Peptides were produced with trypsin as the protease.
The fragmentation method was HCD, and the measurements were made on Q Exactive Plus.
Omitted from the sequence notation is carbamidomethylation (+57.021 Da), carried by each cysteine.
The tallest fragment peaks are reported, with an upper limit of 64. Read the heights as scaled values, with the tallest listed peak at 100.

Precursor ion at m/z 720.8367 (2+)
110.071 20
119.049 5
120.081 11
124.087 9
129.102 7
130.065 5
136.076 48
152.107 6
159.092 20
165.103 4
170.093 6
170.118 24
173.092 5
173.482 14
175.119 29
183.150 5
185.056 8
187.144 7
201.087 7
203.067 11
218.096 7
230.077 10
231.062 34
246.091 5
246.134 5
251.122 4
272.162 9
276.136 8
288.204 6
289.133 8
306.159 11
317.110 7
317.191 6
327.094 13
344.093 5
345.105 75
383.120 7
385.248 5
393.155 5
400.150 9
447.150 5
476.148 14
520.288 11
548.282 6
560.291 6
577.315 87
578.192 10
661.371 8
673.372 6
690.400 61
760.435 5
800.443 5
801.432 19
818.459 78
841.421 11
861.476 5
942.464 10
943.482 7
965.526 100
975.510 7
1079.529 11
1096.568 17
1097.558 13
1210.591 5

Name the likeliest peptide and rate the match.
DDNMFQIGK[+86.0368]MR
Conf.: fairly high, 90%

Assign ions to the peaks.
120.081: imm F, 175.119: y1, 203.067: a2, 218.096: int NM-CO, 230.077: int DN, 231.062: b2, 246.091: int NM, 272.162: int GK[+86.0368], 276.136: int FQ, 289.133: y2-NH3, 306.159: y2, 317.110: a3, 327.094: b3-H2O, 345.105: b3, 385.248: int IGK[+86.0368], 476.148: b4, 520.288: y3, 560.291: y4-NH3, 577.315: y4, 673.372: y5-NH3, 690.400: y5, 801.432: y6-NH3, 818.459: y6, 965.526: y7, 1096.568: y8

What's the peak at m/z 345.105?
m/z 345.105 is assigned as b3, that is, the first 3 residues (DDN), charge 1+.

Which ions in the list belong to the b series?
b2, b3 and b4.

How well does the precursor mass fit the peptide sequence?
With a calculated m/z of 720.8341, the error comes to +3.6 ppm.

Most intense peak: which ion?
The annotation at m/z 965.526 is y7, which stands for the last 7 residues (FQIGKMR), charge 1+.